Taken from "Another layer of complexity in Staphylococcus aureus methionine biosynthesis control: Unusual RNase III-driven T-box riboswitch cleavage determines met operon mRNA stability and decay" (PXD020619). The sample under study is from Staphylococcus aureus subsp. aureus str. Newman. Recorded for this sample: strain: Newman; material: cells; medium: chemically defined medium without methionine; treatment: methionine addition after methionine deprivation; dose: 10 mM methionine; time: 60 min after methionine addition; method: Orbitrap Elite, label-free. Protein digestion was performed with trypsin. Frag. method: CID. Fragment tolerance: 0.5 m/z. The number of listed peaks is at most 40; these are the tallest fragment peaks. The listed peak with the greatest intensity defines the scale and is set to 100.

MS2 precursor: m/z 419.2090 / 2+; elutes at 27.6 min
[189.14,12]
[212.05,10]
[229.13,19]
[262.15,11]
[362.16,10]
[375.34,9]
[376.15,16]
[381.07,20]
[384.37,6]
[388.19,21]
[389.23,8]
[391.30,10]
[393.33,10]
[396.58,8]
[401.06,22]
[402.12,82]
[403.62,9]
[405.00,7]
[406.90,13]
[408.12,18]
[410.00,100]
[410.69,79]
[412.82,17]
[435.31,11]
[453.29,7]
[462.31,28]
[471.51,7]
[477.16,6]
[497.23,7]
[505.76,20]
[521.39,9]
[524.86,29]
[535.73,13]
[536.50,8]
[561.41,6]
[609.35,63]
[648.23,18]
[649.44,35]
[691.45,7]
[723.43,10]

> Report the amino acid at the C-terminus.
K, that is, lysine.

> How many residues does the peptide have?
Its length is 7 residues.

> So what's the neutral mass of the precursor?
M = (m/z − 1.00728) × 2 = 836.403 Da.

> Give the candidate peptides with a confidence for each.
#1 NNFSLDK | secure

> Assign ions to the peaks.
precursor-H2O^2 410.00
y5 609.35
y4 462.31
b2 229.13
b3 376.15
y2 262.15
b2-NH3 212.05
y6^2 362.16
y6 723.43
y3 375.34
b6 691.45

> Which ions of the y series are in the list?
y2, y3, y4, y5 and y6.

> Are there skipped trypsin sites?
No site was missed.